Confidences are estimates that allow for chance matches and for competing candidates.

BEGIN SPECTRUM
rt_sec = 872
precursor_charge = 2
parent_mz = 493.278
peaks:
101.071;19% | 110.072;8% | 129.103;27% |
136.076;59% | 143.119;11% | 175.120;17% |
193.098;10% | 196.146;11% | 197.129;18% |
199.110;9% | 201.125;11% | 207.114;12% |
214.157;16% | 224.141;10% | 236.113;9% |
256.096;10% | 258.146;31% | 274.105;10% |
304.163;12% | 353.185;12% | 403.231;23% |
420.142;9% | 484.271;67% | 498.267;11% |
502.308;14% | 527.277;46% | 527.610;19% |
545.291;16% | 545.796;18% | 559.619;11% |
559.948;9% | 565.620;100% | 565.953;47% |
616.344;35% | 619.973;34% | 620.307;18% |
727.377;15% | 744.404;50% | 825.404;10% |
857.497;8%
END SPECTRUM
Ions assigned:
175.12  y1
304.16  y2
403.23  y3
616.34  y5
744.40  y6
727.38  y6-NH3
224.14  b2-H2O
353.19  b3-NH3
101.07  a1
214.16  a2
484.27  precursor-H2O 2+
Top candidate: QLQNVVER
Confidence in the match: secure
Other candidates: none
Calculated monoisotopic mass: 984.5352 Da
Explained intensity: 31%
Backbone bonds with an ion: 5 of 7
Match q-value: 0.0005
Source protein: Sigma-54-dependent Fis family transcriptional regulator (C3Y92_19785, A0A4P6HPX4)
Neutral mass: 984.541 Da

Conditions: Experimental condition: material: cells; genotype: wild type; treatment: electron donor: methanol; dose: 20 mM; medium: sulfate basal medium with cobalt and vitamin B12; time: mid-exponential phase. The digesting enzyme was trypsin. Spectra from Orbitrap Exploris 480, fragmentation method HCD.